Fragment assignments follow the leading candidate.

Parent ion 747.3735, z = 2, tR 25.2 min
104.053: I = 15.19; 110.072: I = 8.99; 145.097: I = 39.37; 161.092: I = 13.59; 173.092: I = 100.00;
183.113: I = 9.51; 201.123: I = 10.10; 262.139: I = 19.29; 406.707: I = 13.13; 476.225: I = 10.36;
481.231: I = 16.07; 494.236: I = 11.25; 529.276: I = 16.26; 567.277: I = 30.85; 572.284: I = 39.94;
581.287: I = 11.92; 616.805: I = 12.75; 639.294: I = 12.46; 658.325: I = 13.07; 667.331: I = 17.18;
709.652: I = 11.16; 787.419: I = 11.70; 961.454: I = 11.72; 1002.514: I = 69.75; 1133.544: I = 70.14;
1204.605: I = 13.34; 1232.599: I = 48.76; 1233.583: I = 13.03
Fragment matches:
* 161.092 = y2 +AA
* 262.139 = y3 +T
* 173.092 = b2 +TA
* 494.236 = b5 +PSH
* 787.419 = b8 +PPV
* 1002.514 = b10 +SQ
* 1133.544 = b11 +M
* 567.277 = b11 2+
* 1232.599 = b12 +V
* 616.805 = b12 2+
* 667.331 = b13 2+ +T
* 476.225 = b5-H2O
* 658.325 = b13-H2O 2+
* 145.097 = a2
* 183.113 = internal VT-H2O
* 201.123 = internal VT
* 104.053 = Imm-M
* 110.072 = Imm-H
Best match: TAPSHPPVSQMVTAA, probability 99%
Formula: C64H104N18O21S
Cleavages seen: 7 of 14
Observed mass: 1492.732 Da
Peptide ends: one end was not made by the enzyme
Order not fixed by the main ion series: T1-A2, P3-H5, P6-V8, S9-Q10

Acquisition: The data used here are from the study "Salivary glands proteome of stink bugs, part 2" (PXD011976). The sample was taken from Nezara viridula. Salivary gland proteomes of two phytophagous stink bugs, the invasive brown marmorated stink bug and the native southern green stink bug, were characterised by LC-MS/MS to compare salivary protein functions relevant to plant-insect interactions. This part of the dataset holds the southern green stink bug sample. Recorded for this sample: material: salivary glands; sex and stage: mature female; extract: soluble protein extract, trypsin digest. Cleaved with trypsin. Spectra were acquired on Q Exactive Plus.